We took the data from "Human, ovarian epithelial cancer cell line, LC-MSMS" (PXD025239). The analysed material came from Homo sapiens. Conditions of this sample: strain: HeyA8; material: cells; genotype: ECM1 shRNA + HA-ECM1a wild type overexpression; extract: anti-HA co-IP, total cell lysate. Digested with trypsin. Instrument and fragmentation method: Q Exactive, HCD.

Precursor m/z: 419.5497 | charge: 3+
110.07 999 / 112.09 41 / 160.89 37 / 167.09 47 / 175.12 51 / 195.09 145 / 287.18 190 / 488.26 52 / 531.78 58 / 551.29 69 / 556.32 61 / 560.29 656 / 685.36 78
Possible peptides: {"HGSSSVELRER": "high, 99%"}
Precursor error: +0.3 ppm | Matched intensity: 99% | Bonds covered: 5 of 10 | Taxon: Homo sapiens | Observed mass: 1255.627 Da | Order taken from the database: S4-E7, L8-E10
Annotated peaks: 175.12 y1, 287.18 y4^2, 488.26 y8^2, 531.78 y9^2, 560.29 y10^2, 195.09 b2, 556.32 y4-17, 685.36 y5-17, 551.29 y10-18^2, 167.09 a2, 110.07 imm. H, 112.09 imm. R-17